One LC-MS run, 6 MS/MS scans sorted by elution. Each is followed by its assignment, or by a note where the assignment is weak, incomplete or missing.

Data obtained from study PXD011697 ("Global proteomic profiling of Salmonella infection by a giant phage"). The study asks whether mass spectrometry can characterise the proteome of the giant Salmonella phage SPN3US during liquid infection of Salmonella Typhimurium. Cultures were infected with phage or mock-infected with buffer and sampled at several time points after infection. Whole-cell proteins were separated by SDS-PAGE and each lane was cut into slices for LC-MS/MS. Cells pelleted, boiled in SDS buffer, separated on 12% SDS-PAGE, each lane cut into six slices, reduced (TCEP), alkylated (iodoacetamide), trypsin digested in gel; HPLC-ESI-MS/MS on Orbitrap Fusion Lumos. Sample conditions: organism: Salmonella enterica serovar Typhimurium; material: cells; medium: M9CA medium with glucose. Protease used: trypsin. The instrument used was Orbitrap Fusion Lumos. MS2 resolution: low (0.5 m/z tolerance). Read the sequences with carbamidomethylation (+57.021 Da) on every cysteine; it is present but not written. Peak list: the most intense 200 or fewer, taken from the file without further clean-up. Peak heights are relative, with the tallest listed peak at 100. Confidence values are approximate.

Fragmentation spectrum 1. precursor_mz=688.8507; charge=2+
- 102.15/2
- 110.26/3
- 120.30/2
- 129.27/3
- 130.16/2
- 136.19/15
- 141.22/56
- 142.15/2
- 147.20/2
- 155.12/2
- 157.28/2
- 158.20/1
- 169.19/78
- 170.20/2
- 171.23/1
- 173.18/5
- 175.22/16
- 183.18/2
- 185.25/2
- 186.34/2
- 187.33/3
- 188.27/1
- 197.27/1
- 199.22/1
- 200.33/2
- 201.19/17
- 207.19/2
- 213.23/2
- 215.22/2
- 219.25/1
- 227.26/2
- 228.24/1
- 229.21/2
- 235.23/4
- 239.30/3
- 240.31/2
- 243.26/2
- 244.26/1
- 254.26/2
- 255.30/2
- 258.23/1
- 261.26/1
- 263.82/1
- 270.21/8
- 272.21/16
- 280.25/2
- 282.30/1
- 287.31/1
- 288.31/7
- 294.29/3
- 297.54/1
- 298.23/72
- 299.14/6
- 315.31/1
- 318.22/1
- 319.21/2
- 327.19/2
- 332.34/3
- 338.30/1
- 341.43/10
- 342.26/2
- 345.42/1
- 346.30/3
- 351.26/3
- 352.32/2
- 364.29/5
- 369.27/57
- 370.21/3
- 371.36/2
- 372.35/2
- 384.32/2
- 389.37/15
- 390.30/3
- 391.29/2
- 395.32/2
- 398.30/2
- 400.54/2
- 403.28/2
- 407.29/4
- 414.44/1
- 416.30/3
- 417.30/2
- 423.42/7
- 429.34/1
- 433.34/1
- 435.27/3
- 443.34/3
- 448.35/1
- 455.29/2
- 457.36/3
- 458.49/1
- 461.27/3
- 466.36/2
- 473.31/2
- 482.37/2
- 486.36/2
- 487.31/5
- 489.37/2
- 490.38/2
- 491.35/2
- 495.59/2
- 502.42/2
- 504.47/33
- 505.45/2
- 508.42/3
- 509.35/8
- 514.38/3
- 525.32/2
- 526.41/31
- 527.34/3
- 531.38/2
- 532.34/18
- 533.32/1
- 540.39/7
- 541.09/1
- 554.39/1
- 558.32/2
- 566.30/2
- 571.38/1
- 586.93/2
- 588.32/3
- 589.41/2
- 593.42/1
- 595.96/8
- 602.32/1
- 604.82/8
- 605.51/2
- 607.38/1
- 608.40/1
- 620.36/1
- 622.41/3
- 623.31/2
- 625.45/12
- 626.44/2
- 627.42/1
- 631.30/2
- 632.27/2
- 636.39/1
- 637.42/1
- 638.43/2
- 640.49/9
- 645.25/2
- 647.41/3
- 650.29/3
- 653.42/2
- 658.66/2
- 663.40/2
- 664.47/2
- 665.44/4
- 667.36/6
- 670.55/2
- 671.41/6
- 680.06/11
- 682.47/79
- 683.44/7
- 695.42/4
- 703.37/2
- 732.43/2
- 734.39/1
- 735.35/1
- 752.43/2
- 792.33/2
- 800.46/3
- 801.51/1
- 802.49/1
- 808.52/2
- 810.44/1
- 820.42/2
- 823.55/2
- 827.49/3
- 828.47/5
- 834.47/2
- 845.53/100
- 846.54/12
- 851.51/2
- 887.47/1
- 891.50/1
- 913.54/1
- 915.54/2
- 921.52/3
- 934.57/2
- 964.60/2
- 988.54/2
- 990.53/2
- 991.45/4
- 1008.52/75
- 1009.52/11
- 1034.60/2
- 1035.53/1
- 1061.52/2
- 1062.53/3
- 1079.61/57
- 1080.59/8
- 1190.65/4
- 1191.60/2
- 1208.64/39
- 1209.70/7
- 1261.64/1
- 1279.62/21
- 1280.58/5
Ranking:
1. PAEAYYGVHTLR, secure
Formula: C63H93N17O18; Cleavages seen: 11 of 11; Stretches of unproven order: none
Annotation:
| m/z | ion |
|---|---|
| 845.53 | y7 |
| 682.47 | y6 |
| 169.19 | b2 |
| 1008.52 | y8 |
| 298.23 | b3 |
| 369.27 | b4 |
| 1079.61 | y9 |
| 141.22 | a2 |
| 1208.64 | y10 |
| 526.41 | y4 |
| 1279.62 | y11 |
| 532.34 | b5 |
| 175.22 | y1 |
| 389.37 | y3 |
| 136.19 | immonium Y |
| 846.54 | y7+i |
| 625.45 | y5 |
| 1009.52 | y8+i |
| 680.06 | precursor-H2O(2+) |
| 640.49 | y11(2+) |
| 595.96 | y10-H2O(2+) |
| 1080.59 | y9+i |
| 509.35 | y4-NH3 |
| 683.44 | y6+i |
| 1209.70 | y10+i |
| 540.39 | y9(2+) |
| 288.31 | y2 |
| 667.36 | a6 |
| 828.47 | y7-NH3 |
| 1280.58 | y11+i |
| 1190.65 | y10-H2O |
| 665.44 | y6-NH3 |
| 695.42 | b6 |
| 527.34 | y4+i |
| 110.26 | immonium H |
| 351.26 | b4-H2O |
| 514.38 | b5-H2O |
| 390.30 | y3+i |
| 508.42 | y4-H2O |
| 370.21 | b4+i |
| 827.49 | y7-H2O |
| 851.51 | b8 |
| 664.47 | y6-H2O |
| 280.25 | b3-H2O |
| 752.43 | b7 |
| 988.54 | b9 |
| 626.44 | y5+i |
| 533.32 | b5+i |

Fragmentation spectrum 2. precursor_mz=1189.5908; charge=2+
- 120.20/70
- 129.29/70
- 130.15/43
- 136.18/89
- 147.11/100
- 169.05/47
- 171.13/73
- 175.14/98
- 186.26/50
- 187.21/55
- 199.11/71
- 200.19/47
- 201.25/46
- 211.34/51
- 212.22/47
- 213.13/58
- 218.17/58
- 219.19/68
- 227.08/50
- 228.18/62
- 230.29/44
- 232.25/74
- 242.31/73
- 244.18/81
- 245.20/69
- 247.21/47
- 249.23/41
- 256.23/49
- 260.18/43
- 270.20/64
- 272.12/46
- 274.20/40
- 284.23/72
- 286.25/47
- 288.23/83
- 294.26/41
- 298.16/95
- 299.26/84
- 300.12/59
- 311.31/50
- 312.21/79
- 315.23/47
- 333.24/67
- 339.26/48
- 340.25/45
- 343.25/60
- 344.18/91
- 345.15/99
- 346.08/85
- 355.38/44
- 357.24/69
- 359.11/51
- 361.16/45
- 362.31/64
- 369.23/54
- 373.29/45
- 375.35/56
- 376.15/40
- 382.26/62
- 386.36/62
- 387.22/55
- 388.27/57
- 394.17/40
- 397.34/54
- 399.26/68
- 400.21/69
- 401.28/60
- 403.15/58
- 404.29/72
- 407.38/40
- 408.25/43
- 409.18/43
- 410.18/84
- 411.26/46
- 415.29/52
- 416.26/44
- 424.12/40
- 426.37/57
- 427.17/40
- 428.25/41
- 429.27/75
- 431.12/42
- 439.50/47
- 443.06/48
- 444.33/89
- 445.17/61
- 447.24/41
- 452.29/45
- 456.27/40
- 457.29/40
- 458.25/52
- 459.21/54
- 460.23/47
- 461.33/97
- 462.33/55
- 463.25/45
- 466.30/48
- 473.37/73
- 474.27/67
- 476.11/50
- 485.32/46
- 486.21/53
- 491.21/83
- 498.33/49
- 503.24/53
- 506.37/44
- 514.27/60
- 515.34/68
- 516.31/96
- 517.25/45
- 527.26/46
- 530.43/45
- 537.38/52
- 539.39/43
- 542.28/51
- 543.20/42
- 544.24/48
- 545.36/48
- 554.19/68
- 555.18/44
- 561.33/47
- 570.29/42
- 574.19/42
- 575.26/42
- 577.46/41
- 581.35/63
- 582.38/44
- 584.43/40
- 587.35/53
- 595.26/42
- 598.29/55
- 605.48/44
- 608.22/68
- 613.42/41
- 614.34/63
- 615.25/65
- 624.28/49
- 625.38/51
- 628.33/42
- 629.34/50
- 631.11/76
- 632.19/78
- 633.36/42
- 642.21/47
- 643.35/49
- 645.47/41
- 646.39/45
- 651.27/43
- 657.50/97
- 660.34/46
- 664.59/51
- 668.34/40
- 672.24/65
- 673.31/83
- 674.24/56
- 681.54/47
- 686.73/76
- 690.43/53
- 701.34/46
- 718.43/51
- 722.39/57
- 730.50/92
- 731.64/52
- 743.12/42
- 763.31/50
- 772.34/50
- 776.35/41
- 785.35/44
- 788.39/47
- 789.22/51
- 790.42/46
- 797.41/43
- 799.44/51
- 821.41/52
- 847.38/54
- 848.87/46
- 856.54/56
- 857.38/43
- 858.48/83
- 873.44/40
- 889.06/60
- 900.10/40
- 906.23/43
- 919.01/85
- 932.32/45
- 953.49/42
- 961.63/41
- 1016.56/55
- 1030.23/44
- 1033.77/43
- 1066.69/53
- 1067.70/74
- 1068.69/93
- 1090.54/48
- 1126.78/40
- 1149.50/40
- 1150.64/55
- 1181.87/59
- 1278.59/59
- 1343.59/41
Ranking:
1. ASEDEVSAVFEM[Oxidation]PLAQALQLGR with an M+1 precursor, probable
Formula: C102H165N27O36S; Cleavages seen: 12 of 21; Stretches of unproven order: A1-E3, E5-S7, V9-M12, P13-L14, A17-L18
Annotation:
| m/z | ion |
|---|---|
| 345.15 | y3 |
| 175.14 | y1 |
| 657.50 | y6 |
| 288.23 | b3 |
| 232.25 | y2 |
| 473.37 | y4 |
| 120.20 | immonium F |
| 403.15 | b4 |
| 856.54 | y8 |
| 1066.69 | y10 |
| 789.22 | b8 |
| 718.43 | b7 |
| 785.35 | y7 |
| 260.18 | a3 |

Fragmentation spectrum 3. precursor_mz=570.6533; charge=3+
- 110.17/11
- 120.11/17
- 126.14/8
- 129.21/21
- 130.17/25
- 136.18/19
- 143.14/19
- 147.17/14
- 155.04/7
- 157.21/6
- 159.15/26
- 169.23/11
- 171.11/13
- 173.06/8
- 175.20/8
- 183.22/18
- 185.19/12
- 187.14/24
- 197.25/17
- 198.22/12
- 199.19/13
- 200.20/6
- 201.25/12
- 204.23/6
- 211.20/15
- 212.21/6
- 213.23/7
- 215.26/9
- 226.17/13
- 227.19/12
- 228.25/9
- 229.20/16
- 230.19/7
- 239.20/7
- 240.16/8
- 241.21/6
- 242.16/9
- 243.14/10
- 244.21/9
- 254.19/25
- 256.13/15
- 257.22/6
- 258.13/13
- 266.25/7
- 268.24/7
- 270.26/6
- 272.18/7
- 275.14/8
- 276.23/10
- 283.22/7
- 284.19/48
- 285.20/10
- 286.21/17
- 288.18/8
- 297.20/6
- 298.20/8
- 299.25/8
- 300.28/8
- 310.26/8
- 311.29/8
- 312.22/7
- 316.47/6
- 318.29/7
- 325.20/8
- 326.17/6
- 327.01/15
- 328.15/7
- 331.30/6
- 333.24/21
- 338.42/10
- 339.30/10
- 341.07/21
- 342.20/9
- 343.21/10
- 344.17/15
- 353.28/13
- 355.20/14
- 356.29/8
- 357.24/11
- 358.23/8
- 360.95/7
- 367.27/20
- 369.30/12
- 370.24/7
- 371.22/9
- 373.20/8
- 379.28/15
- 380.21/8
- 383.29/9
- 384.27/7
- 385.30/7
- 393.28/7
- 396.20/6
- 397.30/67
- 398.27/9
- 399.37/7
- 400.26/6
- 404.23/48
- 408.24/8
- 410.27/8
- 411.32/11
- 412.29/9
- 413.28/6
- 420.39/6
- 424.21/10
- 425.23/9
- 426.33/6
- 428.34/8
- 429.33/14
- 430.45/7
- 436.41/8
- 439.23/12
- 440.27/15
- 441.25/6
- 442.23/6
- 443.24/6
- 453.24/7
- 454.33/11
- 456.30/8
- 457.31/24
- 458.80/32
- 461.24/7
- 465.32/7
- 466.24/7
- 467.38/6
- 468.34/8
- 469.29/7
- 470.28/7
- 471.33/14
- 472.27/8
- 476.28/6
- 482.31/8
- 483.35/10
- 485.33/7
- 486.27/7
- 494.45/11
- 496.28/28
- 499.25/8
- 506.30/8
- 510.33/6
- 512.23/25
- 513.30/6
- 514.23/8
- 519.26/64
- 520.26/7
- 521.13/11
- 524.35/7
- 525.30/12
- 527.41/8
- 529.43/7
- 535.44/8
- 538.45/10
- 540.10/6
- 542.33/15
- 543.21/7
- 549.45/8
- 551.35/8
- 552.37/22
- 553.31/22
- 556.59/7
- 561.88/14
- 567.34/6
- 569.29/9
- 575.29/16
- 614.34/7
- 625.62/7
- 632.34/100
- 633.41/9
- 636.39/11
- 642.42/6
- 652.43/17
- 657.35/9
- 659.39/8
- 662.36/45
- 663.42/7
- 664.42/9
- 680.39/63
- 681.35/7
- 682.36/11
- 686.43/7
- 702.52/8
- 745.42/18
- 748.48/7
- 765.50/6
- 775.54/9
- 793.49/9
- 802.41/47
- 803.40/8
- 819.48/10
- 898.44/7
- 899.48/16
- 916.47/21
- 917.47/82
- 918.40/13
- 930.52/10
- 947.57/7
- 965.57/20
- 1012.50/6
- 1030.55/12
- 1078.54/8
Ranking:
1. [Acetyl]-KLLPWIDGLLDAGEK, probable
Formula: C80H128N18O23; Cleavages seen: 14 of 14; Stretches of unproven order: none
Annotation:
| m/z | ion |
|---|---|
| 632.34 | y6 |
| 917.47 | y9 |
| 397.30 | b3 |
| 519.26 | y5 |
| 680.39 | b5 |
| 284.19 | b2 |
| 404.23 | y4 |
| 802.41 | y8 |
| 662.36 | b5-H2O |
| 159.15 | immonium W |
| 333.24 | y3 |
| 965.57 | b8 |
| 745.42 | y7 |
| 379.28 | b3-H2O |
| 147.17 | y1 |
| 171.11 | b1 |
| 199.19 | b3(2+) |
| 918.40 | y9+i |
| 258.13 | y2-H2O |
| 1030.55 | y10 |
| 369.30 | a3 |
| 494.45 | b4 |
| 276.23 | y2 |
| 483.35 | b8(2+) |
| 398.27 | b3+i |
| 657.35 | y12(2+) |
| 775.54 | b6-H2O |
| 793.49 | b6 |
| 633.41 | y6+i |
| 803.40 | y8+i |
| 1078.54 | b9 |
| 373.20 | y7(2+) |
| 520.26 | y5+i |
| 614.34 | y6-H2O |
| 681.35 | b5+i |

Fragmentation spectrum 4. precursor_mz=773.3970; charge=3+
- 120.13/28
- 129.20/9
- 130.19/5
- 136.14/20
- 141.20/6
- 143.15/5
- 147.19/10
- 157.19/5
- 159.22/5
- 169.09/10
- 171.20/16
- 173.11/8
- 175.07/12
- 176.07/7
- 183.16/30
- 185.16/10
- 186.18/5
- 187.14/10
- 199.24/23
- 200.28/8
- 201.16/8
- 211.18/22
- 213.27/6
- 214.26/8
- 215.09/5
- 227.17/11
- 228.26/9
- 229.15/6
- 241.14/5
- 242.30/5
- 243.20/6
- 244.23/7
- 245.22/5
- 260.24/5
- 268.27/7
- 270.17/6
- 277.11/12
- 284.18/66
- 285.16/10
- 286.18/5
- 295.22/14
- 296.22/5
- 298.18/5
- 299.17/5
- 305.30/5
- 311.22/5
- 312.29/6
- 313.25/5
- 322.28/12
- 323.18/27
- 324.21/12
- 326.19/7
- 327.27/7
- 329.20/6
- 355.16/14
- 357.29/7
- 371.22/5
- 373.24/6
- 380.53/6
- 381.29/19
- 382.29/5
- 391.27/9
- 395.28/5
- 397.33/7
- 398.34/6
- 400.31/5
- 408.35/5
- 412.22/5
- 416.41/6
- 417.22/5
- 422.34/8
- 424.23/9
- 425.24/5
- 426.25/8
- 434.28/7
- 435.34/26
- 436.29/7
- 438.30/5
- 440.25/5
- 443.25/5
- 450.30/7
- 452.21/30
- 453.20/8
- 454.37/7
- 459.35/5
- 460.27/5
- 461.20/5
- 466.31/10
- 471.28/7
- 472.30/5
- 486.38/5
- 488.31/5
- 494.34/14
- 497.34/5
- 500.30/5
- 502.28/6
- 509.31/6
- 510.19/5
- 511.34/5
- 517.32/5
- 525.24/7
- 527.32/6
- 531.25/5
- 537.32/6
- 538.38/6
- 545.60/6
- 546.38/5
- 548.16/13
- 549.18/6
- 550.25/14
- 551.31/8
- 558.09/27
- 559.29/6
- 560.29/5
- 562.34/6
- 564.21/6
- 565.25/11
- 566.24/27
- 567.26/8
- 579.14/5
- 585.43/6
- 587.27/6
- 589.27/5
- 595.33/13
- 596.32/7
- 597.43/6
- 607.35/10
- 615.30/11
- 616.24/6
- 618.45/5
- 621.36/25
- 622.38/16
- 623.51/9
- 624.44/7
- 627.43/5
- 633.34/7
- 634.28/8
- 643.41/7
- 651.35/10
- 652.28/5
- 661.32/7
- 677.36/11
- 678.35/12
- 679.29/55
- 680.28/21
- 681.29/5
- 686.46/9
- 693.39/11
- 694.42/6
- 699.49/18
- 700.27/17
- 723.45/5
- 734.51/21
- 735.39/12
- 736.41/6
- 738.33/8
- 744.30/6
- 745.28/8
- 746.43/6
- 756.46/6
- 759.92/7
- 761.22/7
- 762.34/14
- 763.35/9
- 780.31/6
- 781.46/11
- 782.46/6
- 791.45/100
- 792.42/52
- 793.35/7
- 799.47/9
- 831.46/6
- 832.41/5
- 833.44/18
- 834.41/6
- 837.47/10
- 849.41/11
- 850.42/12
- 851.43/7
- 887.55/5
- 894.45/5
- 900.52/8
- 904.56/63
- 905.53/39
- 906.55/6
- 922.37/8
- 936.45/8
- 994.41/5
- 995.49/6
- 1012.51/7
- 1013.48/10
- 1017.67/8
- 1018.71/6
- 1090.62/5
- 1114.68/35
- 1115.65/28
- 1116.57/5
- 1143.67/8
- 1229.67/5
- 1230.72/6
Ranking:
1. [Carbamyl]-MFENITAAPADPILGLADLFR, uncertain
Annotation:
| m/z | ion |
|---|---|
| 791.45 | y7 |
| 904.56 | y8 |
| 792.42 | y7+i |
| 905.53 | y8+i |
| 1114.68 | y10 |
| 1115.65 | y10+i |
| 120.13 | immonium F |
| 558.09 | y10(2+) |
| 435.34 | y3 |
| 621.36 | y5 |
| 734.51 | y6 |
| 699.49 | y13(2+) |
| 550.25 | y4 |
| 762.34 | b6-NH3 |
| 548.16 | b4-NH3 |
| 735.39 | y6+i |
| 850.42 | b7 |
| 175.07 | b1 or y1 |
| 678.35 | b5 |
| 322.28 | y2 |
| 615.30 | y11(2+) |
| 565.25 | b4 |
| 849.41 | b16(2+) |
| 651.35 | b12(2+) or y12(2+) |
| 763.35 | b6-NH3+i |
| 1017.67 | y9 |
| 436.29 | y3+i |
| 851.43 | b7+i |
| 1018.71 | y9+i |
| 1229.67 | y11 |

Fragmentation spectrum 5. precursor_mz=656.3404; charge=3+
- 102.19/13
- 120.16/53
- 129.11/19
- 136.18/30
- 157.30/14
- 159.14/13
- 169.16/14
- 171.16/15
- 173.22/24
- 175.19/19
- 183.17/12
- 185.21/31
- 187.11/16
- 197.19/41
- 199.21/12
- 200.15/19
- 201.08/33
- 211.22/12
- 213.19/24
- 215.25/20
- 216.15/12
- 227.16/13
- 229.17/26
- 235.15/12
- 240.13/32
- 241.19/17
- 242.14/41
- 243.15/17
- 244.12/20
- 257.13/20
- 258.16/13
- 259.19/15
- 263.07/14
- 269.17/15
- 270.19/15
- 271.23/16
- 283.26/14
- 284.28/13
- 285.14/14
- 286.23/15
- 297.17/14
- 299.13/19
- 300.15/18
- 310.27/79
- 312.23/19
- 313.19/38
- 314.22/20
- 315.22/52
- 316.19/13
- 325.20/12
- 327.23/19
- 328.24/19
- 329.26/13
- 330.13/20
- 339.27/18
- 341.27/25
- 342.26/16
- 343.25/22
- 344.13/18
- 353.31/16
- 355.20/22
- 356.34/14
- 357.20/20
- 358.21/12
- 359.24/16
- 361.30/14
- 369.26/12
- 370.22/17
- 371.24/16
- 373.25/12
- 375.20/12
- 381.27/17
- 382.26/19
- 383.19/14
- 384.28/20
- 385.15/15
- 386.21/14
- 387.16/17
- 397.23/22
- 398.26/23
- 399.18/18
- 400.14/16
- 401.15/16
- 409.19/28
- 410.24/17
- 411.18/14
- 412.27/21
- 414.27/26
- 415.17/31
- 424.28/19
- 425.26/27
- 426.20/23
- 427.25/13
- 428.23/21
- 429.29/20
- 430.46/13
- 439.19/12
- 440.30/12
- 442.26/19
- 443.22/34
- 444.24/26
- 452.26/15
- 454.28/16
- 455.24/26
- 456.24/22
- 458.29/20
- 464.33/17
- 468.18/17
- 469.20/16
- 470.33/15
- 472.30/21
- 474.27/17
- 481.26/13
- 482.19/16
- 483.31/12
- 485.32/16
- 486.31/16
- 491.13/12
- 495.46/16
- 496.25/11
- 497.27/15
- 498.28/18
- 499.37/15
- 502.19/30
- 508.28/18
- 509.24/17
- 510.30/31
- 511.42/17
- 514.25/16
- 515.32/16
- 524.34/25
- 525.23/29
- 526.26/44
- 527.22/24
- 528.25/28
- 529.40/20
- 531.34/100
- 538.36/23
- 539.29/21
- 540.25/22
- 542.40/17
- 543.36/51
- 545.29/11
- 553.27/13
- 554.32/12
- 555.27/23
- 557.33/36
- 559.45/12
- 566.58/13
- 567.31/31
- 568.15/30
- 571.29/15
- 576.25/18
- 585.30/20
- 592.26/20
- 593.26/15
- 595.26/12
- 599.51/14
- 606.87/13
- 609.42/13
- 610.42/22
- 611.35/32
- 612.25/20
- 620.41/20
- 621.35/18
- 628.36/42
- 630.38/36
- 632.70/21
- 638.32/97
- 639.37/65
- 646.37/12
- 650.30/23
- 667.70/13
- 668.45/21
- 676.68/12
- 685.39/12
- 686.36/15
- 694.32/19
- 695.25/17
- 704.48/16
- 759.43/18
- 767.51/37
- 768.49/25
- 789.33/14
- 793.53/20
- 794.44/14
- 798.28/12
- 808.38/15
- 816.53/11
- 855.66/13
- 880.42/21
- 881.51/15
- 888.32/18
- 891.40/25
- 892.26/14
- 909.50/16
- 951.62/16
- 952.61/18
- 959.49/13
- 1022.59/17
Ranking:
1. KQNAN[Deamidated]FLVSIHADAAPNR, uncertain
2. KQN[Deamidated]ANFLVSIHADAAPNR, uncertain
The doubt is over which residue is modified.
Annotation for the leading candidate:
| m/z | ion |
|---|---|
| 120.16 | immonium F |
| 526.26 | y10(2+) |
| 557.33 | b5 |
| 510.30 | y5-H2O |
| 528.25 | y5 |
| 257.13 | b2 |
| 442.26 | b4 |
| 175.19 | y1 |

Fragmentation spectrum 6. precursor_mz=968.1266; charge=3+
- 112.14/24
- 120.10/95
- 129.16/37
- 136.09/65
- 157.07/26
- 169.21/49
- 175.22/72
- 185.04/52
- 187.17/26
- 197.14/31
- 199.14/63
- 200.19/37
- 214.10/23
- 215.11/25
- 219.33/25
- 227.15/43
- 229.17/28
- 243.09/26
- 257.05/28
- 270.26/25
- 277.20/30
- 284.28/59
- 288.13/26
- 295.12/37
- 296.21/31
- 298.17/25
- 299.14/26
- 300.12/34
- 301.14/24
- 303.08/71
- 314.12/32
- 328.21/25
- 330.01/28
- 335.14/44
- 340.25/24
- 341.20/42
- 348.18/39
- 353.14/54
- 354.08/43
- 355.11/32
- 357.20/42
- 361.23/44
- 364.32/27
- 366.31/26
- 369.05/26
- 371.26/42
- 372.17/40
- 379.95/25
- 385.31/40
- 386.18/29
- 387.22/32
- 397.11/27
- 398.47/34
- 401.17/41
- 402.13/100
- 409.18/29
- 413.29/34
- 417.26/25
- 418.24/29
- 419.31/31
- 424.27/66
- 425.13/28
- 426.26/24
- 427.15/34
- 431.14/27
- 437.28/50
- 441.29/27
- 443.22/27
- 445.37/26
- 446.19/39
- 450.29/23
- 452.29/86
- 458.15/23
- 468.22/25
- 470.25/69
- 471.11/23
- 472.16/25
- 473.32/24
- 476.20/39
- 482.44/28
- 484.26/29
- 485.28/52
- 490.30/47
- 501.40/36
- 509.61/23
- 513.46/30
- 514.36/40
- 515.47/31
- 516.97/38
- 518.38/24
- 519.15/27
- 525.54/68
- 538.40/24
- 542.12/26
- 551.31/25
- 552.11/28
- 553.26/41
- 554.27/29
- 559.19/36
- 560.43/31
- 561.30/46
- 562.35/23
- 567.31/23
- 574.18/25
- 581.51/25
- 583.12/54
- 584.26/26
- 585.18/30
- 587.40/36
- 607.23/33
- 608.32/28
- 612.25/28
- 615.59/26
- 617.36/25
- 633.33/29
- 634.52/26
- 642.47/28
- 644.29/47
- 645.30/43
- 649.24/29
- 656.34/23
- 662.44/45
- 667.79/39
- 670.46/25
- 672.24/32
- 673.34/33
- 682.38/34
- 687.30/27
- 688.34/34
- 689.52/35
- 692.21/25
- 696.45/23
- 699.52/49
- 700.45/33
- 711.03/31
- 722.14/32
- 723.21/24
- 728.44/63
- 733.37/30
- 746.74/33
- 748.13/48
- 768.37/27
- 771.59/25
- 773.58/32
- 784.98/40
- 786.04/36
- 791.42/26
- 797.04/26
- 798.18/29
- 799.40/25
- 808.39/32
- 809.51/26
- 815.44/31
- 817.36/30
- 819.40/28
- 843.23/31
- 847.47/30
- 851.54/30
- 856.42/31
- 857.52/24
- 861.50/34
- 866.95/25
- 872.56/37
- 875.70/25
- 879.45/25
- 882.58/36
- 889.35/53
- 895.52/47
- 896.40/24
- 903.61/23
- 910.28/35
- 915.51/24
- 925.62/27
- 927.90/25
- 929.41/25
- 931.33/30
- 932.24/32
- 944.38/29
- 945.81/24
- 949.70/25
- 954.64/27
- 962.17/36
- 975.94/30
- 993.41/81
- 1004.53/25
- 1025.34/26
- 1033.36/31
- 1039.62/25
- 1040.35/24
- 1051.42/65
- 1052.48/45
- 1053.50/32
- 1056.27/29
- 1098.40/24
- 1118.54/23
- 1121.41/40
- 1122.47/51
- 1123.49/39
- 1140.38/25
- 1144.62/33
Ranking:
1. GTLHGM[Oxidation]PVVAAAFEFAFMGGSM[Dioxidation]GSVVGAR, favoured
2. GTLHGM[Oxidation]PVVAAAFEFAFM[Dioxidation]GGSMGSVVGAR, outside chance
The doubt is over which residue is modified.
Annotation for the leading candidate:
| m/z | ion |
|---|---|
| 402.13 | y4 |
| 120.10 | immonium F |
| 175.22 | y1 |
| 303.08 | y3 |
| 699.52 | b14(2+) |
| 895.52 | y9 |
| 501.40 | y5 |
| 808.39 | y8 |
| 975.94 | b19(2+) |
| 409.18 | b4 |
| 791.42 | b8-H2O or y8-NH3 |
| 1140.38 | y12 |
| 1004.53 | b20(2+) |
| 896.40 | y9+i |